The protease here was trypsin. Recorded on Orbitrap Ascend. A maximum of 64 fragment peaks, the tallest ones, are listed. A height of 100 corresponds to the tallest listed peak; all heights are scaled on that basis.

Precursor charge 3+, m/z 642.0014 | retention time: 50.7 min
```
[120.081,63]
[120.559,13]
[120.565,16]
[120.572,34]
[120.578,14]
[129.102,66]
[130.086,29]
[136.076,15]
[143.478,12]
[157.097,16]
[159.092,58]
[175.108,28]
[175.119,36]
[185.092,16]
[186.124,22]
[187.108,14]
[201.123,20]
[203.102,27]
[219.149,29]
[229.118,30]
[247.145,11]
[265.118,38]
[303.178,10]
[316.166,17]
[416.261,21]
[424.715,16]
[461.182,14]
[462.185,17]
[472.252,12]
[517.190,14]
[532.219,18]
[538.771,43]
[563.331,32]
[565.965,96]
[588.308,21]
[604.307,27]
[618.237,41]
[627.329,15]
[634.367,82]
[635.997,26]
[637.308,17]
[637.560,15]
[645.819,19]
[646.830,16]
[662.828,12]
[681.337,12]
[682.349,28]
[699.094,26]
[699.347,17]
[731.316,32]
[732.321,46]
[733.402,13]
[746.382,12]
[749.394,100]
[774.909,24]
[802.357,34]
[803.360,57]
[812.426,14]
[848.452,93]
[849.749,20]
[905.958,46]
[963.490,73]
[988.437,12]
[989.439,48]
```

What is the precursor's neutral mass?
Neutral mass: 1922.982 Da; formula: (m/z − 1.00728) × 3.

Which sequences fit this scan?
1. IDFK(+57.02)ANSKDVDAFLQR | 0.90

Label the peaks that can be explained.
120.08,immonium F
175.12,y1
201.12,a2
229.12,b2
303.18,y2
416.26,y3
472.25,b8-H2O²⁺
538.77,b9²⁺
563.33,y4
565.97,y14³⁺
588.31,b10²⁺
604.31,y15³⁺
634.37,y5
636.00,parent-H2O³⁺
637.31,b11-NH3²⁺
645.82,b11²⁺
646.83,y11²⁺
681.34,b12²⁺
682.35,y12²⁺
746.38,b6
749.39,y6
774.91,y13²⁺
905.96,y15²⁺
963.49,y8